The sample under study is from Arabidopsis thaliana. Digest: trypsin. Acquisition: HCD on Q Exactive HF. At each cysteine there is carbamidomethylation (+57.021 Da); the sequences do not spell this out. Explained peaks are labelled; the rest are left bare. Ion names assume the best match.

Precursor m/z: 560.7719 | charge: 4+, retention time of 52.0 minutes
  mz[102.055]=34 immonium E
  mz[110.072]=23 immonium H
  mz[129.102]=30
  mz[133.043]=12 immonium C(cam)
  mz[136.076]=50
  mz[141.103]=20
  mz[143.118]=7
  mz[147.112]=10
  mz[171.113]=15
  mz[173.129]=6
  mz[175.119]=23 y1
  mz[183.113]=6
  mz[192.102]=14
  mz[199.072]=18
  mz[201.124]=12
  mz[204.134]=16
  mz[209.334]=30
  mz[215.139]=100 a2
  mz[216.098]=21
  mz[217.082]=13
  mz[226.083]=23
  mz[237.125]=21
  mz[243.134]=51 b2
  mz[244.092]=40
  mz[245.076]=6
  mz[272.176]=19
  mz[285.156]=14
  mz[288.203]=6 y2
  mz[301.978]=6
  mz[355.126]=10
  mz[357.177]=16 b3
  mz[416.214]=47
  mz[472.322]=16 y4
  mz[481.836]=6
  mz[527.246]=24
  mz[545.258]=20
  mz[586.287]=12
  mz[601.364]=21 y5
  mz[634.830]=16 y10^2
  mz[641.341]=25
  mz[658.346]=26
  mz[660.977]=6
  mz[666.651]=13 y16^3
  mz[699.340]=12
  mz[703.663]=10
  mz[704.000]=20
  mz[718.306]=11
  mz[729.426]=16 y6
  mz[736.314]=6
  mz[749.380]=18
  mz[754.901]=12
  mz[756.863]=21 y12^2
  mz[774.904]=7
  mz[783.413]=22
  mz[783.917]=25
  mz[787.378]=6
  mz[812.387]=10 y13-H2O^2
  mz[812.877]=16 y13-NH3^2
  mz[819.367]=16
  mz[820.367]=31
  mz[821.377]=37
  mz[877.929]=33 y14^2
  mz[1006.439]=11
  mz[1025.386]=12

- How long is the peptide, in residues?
  18 residues in total.

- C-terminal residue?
  Arginine, symbol R.

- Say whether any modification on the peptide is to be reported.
  None.

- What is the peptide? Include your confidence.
  LENELEDEKCNHQEAILR (99%)
Apparently also in the isolation window: DEKEFSCEIEPDGK/3 at m/z 561.58, with y1 (147.112), y2 (204.134), b2 (245.076), y4 (416.214), y5 (545.258), b6 (736.314), b8 (1025.386)